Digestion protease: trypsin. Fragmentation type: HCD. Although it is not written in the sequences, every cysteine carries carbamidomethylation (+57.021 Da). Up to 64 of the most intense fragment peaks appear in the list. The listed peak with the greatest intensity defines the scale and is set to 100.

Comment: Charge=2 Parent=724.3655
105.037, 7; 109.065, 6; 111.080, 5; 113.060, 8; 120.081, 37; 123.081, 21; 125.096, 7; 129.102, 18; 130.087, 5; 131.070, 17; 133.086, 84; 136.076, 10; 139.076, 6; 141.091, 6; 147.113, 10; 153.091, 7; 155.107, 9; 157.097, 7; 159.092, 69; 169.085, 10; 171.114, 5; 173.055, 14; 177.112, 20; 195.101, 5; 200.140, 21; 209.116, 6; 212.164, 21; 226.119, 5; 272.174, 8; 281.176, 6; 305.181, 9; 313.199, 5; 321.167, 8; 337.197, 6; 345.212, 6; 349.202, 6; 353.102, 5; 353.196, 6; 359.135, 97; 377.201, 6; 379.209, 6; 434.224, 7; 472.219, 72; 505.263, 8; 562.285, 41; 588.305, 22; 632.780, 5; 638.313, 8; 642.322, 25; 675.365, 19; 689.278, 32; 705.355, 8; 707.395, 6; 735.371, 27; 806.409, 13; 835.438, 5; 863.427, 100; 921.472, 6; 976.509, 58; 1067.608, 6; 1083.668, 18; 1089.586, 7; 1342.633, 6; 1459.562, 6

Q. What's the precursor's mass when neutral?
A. Neutral mass = 2 × (m/z − 1.00728) = 1446.716 Da.

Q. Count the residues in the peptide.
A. A total of 13 residues.

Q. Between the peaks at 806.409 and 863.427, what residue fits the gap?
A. The peaks are 57.018 apart, matching glycine (G) with residue mass 57.021.

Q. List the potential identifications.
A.
1) (+43.01)-EWLLGMLGAESAK (0.99)

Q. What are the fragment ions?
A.
129.10 → y1-H2O
130.09 → y1-NH3
147.11 → y1
159.09 → immonium W
171.11 → internal LG
173.06 → b1
200.14 → y2-H2O
305.18 → y3
359.14 → b2
434.22 → y4
472.22 → b3
505.26 → y5
562.29 → y6
642.32 → b5
675.37 → y7
806.41 → y8
863.43 → y9
976.51 → y10
1089.59 → y11

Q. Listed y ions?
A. y1, y3, y4, y5, y6, y7, y8, y9, y10 and y11.

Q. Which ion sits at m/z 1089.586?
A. m/z: 1089.586 | Ion: y11 | Description: the last 11 residues (LLGMLGAESAK), charge 1+

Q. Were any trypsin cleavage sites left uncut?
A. None were missed.